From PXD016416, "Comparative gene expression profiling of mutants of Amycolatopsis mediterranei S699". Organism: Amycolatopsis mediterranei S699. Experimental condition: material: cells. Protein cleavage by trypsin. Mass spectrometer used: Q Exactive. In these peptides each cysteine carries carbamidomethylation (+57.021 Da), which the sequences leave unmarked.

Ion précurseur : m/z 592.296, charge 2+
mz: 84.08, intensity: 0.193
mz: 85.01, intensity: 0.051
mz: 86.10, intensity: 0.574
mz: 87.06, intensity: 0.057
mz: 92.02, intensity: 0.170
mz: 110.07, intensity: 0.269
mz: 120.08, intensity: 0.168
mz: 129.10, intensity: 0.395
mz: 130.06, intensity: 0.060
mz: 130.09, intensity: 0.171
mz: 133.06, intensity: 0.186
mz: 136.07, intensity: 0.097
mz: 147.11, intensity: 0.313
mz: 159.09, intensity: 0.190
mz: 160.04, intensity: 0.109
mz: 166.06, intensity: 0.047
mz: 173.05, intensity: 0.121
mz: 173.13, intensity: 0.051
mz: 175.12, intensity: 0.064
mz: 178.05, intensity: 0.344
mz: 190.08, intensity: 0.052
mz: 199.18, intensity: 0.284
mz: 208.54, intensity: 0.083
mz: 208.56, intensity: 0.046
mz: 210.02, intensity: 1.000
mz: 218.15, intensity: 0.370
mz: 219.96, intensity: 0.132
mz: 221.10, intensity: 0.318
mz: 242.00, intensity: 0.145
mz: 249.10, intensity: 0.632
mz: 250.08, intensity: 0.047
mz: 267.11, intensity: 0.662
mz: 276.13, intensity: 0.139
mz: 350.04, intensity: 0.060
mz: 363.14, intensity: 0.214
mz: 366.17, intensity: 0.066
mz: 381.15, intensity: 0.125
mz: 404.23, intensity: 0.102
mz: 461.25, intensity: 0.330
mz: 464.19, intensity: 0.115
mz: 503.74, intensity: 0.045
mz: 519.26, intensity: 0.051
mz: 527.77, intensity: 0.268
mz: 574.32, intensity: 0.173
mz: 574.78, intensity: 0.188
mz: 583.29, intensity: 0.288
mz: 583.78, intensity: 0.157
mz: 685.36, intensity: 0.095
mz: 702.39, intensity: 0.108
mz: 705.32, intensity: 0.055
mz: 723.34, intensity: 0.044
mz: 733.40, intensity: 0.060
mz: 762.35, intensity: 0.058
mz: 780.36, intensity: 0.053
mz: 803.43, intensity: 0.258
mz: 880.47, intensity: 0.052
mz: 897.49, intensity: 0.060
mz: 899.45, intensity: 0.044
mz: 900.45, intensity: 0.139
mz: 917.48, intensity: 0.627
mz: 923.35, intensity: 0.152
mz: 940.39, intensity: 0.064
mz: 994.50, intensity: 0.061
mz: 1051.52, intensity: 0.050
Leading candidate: EHNTQLGWAK - near certain
PTMs: none
Chemical formula: C52H78N16O16
Matched intensity: 58%
Bond coverage: 8 of 9
Protein's organism: Amycolatopsis mediterranei
Fragment ions:
mz: 84.08, intensity: 0.193, id: immonium K-NH3
mz: 85.01, intensity: 0.051, id: unknown
mz: 86.10, intensity: 0.574, id: immonium L/I
mz: 87.06, intensity: 0.057, id: immonium N
mz: 92.02, intensity: 0.170, id: unknown
mz: 110.07, intensity: 0.269, id: immonium H
mz: 120.08, intensity: 0.168, id: unknown
mz: 129.10, intensity: 0.395, id: y1-H2O
mz: 130.06, intensity: 0.060, id: unknown
mz: 130.09, intensity: 0.171, id: y1-NH3
mz: 133.06, intensity: 0.186, id: unknown
mz: 136.07, intensity: 0.097, id: unknown
mz: 147.11, intensity: 0.313, id: y1
mz: 159.09, intensity: 0.190, id: immonium W
mz: 160.04, intensity: 0.109, id: unknown
mz: 166.06, intensity: 0.047, id: unknown
mz: 173.05, intensity: 0.121, id: unknown
mz: 173.13, intensity: 0.051, id: unknown
mz: 175.12, intensity: 0.064, id: unknown
mz: 178.05, intensity: 0.344, id: unknown
mz: 190.08, intensity: 0.052, id: unknown
mz: 199.18, intensity: 0.284, id: unknown
mz: 208.54, intensity: 0.083, id: unknown
mz: 208.56, intensity: 0.046, id: unknown
mz: 210.02, intensity: 1.000, id: unknown
mz: 218.15, intensity: 0.370, id: y2
mz: 219.96, intensity: 0.132, id: unknown
mz: 221.10, intensity: 0.318, id: unknown
mz: 242.00, intensity: 0.145, id: unknown
mz: 249.10, intensity: 0.632, id: b2-H2O
mz: 250.08, intensity: 0.047, id: unknown
mz: 267.11, intensity: 0.662, id: b2
mz: 276.13, intensity: 0.139, id: unknown
mz: 350.04, intensity: 0.060, id: unknown
mz: 363.14, intensity: 0.214, id: b3-H2O
mz: 366.17, intensity: 0.066, id: unknown
mz: 381.15, intensity: 0.125, id: b3
mz: 404.23, intensity: 0.102, id: y3
mz: 461.25, intensity: 0.330, id: y4
mz: 464.19, intensity: 0.115, id: b4-H2O
mz: 503.74, intensity: 0.045, id: unknown
mz: 519.26, intensity: 0.051, id: y9-NH3++
mz: 527.77, intensity: 0.268, id: y9++
mz: 574.32, intensity: 0.173, id: unknown
mz: 574.78, intensity: 0.188, id: unknown
mz: 583.29, intensity: 0.288, id: parent-H2O++
mz: 583.78, intensity: 0.157, id: parent-NH3++
mz: 685.36, intensity: 0.095, id: unknown
mz: 702.39, intensity: 0.108, id: y6
mz: 705.32, intensity: 0.055, id: unknown
mz: 723.34, intensity: 0.044, id: b6
mz: 733.40, intensity: 0.060, id: unknown
mz: 762.35, intensity: 0.058, id: b7-H2O
mz: 780.36, intensity: 0.053, id: b7
mz: 803.43, intensity: 0.258, id: y7
mz: 880.47, intensity: 0.052, id: unknown
mz: 897.49, intensity: 0.060, id: unknown
mz: 899.45, intensity: 0.044, id: unknown
mz: 900.45, intensity: 0.139, id: y8-NH3
mz: 917.48, intensity: 0.627, id: y8
mz: 923.35, intensity: 0.152, id: unknown
mz: 940.39, intensity: 0.064, id: unknown
mz: 994.50, intensity: 0.061, id: unknown
mz: 1051.52, intensity: 0.050, id: unknown